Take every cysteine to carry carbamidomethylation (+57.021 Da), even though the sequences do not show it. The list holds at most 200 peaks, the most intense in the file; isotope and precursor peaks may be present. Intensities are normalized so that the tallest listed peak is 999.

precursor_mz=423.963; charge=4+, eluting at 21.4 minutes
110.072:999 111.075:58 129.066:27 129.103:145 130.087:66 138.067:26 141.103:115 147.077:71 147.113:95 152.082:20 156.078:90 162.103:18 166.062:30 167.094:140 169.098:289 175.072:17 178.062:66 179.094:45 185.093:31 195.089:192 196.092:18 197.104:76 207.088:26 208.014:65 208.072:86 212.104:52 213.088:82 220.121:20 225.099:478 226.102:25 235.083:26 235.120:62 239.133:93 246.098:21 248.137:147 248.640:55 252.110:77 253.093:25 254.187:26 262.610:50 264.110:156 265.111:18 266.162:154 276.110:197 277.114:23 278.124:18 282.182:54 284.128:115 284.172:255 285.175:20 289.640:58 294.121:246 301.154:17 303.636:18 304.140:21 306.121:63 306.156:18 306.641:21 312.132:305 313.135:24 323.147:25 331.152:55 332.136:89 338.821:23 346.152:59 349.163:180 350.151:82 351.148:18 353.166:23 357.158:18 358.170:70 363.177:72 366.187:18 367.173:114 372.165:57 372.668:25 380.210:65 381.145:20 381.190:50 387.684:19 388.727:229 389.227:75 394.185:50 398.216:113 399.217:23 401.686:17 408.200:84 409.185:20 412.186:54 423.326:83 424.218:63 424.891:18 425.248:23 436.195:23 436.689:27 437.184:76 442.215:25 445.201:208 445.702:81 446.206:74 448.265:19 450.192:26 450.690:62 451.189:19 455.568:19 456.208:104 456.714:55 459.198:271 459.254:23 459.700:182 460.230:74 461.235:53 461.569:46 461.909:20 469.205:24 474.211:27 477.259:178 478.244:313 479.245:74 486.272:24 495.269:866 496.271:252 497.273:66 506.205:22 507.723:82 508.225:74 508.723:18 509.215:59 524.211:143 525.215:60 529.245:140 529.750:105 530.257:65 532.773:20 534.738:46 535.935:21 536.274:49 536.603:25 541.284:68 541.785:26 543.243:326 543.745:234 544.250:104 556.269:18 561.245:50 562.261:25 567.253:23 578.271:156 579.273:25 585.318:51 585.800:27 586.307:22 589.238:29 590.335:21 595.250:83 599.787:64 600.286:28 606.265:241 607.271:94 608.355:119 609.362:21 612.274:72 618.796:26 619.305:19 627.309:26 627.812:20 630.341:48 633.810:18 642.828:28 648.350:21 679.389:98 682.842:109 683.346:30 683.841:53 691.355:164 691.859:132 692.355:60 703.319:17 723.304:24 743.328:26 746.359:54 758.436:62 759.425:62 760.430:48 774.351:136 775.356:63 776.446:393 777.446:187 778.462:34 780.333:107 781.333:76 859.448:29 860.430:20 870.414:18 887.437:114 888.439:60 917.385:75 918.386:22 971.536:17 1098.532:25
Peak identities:
110.07,H immonium
111.08,H immonium iso1
129.10,y1-H2O
130.09,y1-NH3
141.10,int PA-CO
147.08,a2
147.11,y1
167.09,int GH-CO
169.10,int PA
175.07,b2
185.09,int PD-CO
195.09,int GH
196.09,int GH iso1
197.10,int SH-CO
207.09,int SH-H2O
212.10,int PN
213.09,int PD
225.10,int SH
226.10,int SH iso1
235.12,int HP
248.14,y4 2+
248.64,y4 2+ iso1
252.11,int NH
262.61,b5 2+
266.16,y2-H2O
282.18,int PAI
284.17,y2
285.18,y2 iso1
294.12,b3-H2O
306.16,int HPA
312.13,b3
313.14,b3 iso1
323.15,int QGH
338.82,b10 3+
349.16,int PNH
363.18,int GHPA
380.21,y7-NH3 2+
381.19,y3-NH3
388.73,y7 2+
389.23,y7 2+ iso1
394.19,int AQGH
398.22,y3
399.22,y3 iso1
409.19,b4
412.19,int PDAQ
450.19,b9-H2O 2+
450.69,b9-NH3 2+
451.19,b9-NH3 2+ iso1
459.20,b9 2+
459.70,b9 2+ iso1
469.21,int PDAQG
477.26,y9-NH3 2+
478.24,y4-NH3
479.25,y4-NH3 iso1
495.27,y4
496.27,y4 iso1
497.27,y4 iso2
506.21,b5-H2O
507.72,b10 2+
508.23,b10 2+ iso1
508.72,b10 2+ iso2
524.21,b5
525.22,b5 iso1
535.94,y15 3+
541.28,y10-NH3 2+
541.79,y10-NH3 2+ iso1
543.24,b11 2+
543.75,b11 2+ iso1
544.25,b11 2+ iso2
567.25,a6
585.32,y11 2+
595.25,b6
599.79,b12 2+
600.29,b12 2+ iso1
606.27,int PDAQGH
607.27,int PDAQGH iso1
608.36,y5
609.36,y5 iso1
630.34,int PAIPNH
642.83,y12 2+
679.39,y6
682.84,y13-NH3 2+
683.35,y13-NH3 2+ iso1
691.36,y13 2+
691.86,y13 2+ iso1
692.36,y13 2+ iso2
723.30,b7
759.43,y7-NH3
760.43,y7-NH3 iso1
776.45,y7
777.45,y7 iso1
780.33,b8
781.33,b8 iso1
917.39,b9
918.39,b9 iso1
Candidate sequences:
* SSHPDAQGHPAIPNHK	0.98
Modified residues: none
Calculated monoisotopic mass: 1691.8128 Da
Backbone bonds with an ion: 15 of 15
Species: Homo sapiens
Precursor neutral mass: 1691.823 Da

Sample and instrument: The sample originates from Homo sapiens. Acquired with HCD fragmentation.